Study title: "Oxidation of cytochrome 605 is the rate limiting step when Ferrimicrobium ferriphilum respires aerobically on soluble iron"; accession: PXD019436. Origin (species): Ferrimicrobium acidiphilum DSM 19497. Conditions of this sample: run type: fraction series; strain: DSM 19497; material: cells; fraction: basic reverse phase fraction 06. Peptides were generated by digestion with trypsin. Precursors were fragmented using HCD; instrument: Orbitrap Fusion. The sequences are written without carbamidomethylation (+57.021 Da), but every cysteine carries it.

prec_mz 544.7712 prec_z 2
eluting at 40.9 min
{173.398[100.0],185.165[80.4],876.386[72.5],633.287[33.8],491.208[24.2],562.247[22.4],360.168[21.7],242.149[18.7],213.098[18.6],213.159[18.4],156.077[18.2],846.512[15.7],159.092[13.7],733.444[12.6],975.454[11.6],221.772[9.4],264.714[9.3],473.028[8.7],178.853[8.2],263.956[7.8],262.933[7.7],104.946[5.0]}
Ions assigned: {"156.077": "y1 +H", "213.098": "y2 +G", "360.168": "y3 +F", "491.208": "y4 +M", "562.247": "y5 +A", "633.287": "y6 +A", "876.386": "y8 +GW", "975.454": "y9 +V", "213.159": "b2 +IV", "185.165": "a2", "159.092": "W immonium"}
Putative IDs:
* IVGWAAMFGH (almost certain)
Chemical formula: C52H73N13O11S | Error: +0.5 ppm | Bond coverage: 8 of 9 | From protein: Acetophenone carboxylase delta subunit (apc4, A0A0D8FXP2) | Location: 122-131 | Organism: Ferrimicrobium acidiphilum | Precursor neutral mass: 1087.528 Da | Stretches of unproven order: G3-W4